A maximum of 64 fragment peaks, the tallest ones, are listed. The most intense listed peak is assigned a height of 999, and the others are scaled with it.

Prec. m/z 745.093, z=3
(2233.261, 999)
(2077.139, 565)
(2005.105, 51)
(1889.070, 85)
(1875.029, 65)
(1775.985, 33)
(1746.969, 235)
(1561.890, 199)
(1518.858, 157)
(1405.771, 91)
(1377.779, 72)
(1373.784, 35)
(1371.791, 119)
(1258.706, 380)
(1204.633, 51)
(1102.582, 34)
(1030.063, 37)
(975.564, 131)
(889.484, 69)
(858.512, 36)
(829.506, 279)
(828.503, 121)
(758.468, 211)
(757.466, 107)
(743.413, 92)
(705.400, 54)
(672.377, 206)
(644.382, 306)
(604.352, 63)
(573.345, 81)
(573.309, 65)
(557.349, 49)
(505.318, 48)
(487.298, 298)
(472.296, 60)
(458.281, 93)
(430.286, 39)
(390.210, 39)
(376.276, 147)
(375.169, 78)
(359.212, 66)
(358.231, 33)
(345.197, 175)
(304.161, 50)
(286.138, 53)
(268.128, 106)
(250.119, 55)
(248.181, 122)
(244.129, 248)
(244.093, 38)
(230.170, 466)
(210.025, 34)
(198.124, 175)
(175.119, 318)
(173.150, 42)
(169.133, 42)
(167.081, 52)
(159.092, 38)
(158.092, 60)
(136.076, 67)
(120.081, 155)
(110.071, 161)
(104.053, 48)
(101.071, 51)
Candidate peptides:
1. [+229.1629]-DLVDK[+229.1629]GGDIFLDQLAR (prob. 0.99)
PTMs: a TMT 6/10/11-plex tag on the N-terminus and a TMT 6/10/11-plex tag on K5
Formula: C94[13C]8H167N23[15N]2O30
Monoisotopic mass: 2232.2520 Da
Intensity explained: 55%
Cleavages seen: 11 of 15
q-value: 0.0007
From protein: E3 ubiquitin-protein ligase HECTD1 (HECTD1, Q9ULT8)
Location: 602-617
Taxon: Homo sapiens
Order not shown by the fragments: G6-D8, L11-D12, L14-A15
Fragment matches: 101.071 imm Q | 120.081 imm F | 158.092 y1-NH3 | 175.119 y1 | 230.170 cleaved tag | 286.138 internal-GDI | 345.197 b1 | 430.286 a2 | 458.281 b2 | 487.298 y4 | 557.349 b3 | 644.382 a4 | 672.377 b4 | 975.564 y8 | 1204.633 y11 | 1258.706 b8 | 1371.791 b9 | 1518.858 b10 | 1561.890 y12 | 1746.969 b12 | 1775.985 y14 | 1875.029 b13 | 1889.070 y15 | 2233.261 prec

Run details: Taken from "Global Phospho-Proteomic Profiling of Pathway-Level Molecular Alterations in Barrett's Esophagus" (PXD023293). The sample under study is from Homo sapiens. Recorded for this sample: material: esophageal biopsy; multiplexed: Barrett's esophagus, paired adjacent normal and non-Barrett's control biopsies. Digestion was done with trypsin. For these measurements the instrument was Q Exactive HF-X. Where isotope peaks gave a fragment's charge, it was converted to its singly charged m/z.